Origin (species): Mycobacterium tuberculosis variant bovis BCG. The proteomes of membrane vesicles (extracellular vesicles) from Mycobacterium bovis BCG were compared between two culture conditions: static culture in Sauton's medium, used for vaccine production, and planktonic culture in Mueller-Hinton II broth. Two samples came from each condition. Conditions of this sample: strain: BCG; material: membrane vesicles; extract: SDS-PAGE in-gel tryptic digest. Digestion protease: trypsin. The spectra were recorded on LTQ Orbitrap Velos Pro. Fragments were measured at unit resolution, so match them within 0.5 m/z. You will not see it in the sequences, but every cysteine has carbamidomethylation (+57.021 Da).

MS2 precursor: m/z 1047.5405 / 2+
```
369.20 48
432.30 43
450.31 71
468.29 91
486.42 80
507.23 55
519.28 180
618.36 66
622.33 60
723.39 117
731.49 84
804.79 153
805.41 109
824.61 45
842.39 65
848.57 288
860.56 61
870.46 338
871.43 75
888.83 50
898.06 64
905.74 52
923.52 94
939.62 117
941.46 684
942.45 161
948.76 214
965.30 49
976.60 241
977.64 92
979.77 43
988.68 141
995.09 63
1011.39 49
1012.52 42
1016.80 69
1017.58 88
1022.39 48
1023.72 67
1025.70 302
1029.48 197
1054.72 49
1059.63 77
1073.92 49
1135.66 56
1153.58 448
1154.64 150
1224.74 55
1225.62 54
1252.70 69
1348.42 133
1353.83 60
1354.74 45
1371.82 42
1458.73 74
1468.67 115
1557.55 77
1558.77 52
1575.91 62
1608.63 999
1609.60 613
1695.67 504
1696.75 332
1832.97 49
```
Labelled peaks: y4+ (507.23), y5+ +D (622.33), y7+ +FT (870.46), y10+ +IVA (1153.58), y11+ +V (1252.70), y13+ +DT (1468.67), b9+ (842.39), b11+ +VI (1054.72), b13+ +VA (1224.74), b14+ +F (1371.82), y9-H2O+ (1022.39), b9-H2O+ (824.61), b10-H2O+ (923.52), y6+ or b8-H2O+ (723.39), y8+ or b10+ (941.46), y7+ isotope (871.43), y10+ isotope (1154.64)
Suggested sequence: LVAAGDVDTVIVAFTDM(+15.99)QGR
Confidence: high, 90%
Mods: oxidation on M17 | Monoisotopic mass: 2093.0463 Da | Error: +9.6 ppm | Bonds covered: 8 of 19 | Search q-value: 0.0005 | Protein: Glutamine synthetase (glnA4, A0A045IFV7) | Protein positions: 17-36 | Taxon: Mycobacterium tuberculosis | Observed mass: 2093.066 Da | Order not fixed by the main ion series: L1-V7, D8-T9, V12-A13, M17-R20